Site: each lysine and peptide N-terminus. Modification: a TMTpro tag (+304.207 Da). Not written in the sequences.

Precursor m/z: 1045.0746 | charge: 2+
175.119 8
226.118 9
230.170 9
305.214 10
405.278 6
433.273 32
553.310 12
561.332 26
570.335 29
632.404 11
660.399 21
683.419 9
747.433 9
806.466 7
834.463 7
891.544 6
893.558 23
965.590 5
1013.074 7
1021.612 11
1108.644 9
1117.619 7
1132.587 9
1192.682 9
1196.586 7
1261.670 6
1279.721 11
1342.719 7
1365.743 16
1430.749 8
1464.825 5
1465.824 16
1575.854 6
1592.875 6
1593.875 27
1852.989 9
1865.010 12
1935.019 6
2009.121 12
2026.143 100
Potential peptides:
1. QQVSSM[Oxidation]SGAPLLPQGLR, high, 99%
Monoisotopic mass: 2088.1322 Da
Share of listed intensity explained: 54%
Species: Mus musculus
Order not shown by the fragments: G8-A9, P10-L11, P13-L16
Ions assigned:
- y1, 175.119
- PQ internal, 226.118
- cleaved tag, 305.214
- a1, 405.278
- b1, 433.273
- y5-NH3, 553.310
- b2, 561.332
- y5, 570.335
- a3, 632.404
- b3, 660.399
- y6, 683.419
- b4, 747.433
- a5, 806.466
- b5, 834.463
- y8, 893.558
- parent-CH4SO(2+), 1013.074
- y10, 1021.612
- y11, 1108.644
- b9-CH4SO, 1132.587
- b9, 1196.586
- y13, 1342.719
- y14-CH4SO, 1365.743
- y15-CH4SO, 1464.825
- y16-CH4SO, 1592.875

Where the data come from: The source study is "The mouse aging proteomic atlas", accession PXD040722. Sampled organism(s): Mus musculus. Sample details: strain: C57BL/6J; genotype: wild type; mixed in run: ages 6, 15, 24 and 30 months. Protease for the digest: trypsin. The instrument in this experiment was Orbitrap Fusion Lumos.